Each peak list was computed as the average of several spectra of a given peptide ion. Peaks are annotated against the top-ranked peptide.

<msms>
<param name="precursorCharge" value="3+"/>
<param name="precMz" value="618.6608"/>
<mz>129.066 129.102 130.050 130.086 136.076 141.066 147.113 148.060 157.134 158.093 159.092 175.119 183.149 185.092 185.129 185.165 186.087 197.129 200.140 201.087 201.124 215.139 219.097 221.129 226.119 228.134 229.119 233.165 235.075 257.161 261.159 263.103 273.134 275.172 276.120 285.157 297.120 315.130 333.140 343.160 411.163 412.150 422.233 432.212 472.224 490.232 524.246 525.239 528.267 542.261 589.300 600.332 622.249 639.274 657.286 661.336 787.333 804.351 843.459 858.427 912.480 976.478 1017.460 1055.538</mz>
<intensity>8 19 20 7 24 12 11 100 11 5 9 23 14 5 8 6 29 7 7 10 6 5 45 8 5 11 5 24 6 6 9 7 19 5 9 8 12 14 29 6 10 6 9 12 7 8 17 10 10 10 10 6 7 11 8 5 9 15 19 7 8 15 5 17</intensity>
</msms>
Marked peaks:
ion	m/z
y1	147.113
y2	261.159
y7	843.459
y7²⁺	422.233
y9	1055.538
y9²⁺	528.267
b2	185.129
b5	490.232
b6	589.300
y1-H2O	129.102
y1-NH3	130.086
b5-H2O	472.224
a2	157.134
Rank 1: ALM(ox)SAVPIPDPDLEKNK
Probability: 90%
Not ruled out: none found
Modified residues: oxidation on M3
Theoretical neutral mass: 1852.9605 Da
Share of listed intensity explained: 18%
Source protein: Oligopeptide transport ATP-binding protein OppF (oppF, P77737)
Residues: 263-279
Species: Escherichia coli
Order taken from the database: A1-L2, M3-A5, P7-I8, P9-D10, P11-K15

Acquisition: Sample: Escherichia coli. Fragmentation type: HCD.